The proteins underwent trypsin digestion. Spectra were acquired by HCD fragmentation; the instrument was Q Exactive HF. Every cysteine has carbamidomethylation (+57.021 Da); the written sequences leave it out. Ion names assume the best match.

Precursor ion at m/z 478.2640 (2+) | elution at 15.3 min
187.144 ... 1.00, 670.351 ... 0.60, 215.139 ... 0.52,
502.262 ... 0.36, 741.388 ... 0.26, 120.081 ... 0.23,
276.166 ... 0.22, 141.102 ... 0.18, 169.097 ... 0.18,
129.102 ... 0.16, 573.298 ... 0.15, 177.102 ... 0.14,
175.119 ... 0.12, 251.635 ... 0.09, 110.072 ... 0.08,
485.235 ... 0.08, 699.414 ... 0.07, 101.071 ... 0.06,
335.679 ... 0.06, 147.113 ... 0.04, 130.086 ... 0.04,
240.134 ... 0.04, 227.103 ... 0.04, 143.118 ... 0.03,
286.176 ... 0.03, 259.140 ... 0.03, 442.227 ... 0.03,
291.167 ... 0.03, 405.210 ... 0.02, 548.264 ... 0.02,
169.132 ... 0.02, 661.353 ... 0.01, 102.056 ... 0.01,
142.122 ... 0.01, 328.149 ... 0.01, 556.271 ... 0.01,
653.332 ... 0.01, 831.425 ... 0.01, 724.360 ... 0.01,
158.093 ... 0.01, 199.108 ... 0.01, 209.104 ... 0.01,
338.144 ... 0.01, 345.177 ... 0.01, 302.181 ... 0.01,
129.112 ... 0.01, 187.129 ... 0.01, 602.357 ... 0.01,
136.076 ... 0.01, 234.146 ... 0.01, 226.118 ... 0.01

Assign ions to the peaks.
y1 +R: 175.12
y2 +T: 276.17
y3 +E: 405.21
y4 +P: 502.26
y4^2: 251.64
y5 +A: 573.30
y6 +P: 670.35
y6^2: 335.68
y7 +A: 741.39
b2 +TL: 215.14
b3 +A: 286.18
y1-NH3: 158.09
y2-NH3: 259.14
y4-NH3: 485.24
y5-NH3: 556.27
y7-NH3: 724.36
a2: 187.14
internal-AP-CO: 141.10
internal-AP: 169.10
internal-PE-CO: 199.11
internal-PE: 227.10
internal-APA: 240.13
internal-PET: 328.15
immonium E: 102.06
immonium R: 129.11

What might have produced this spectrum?
TLAPAPETR, 99%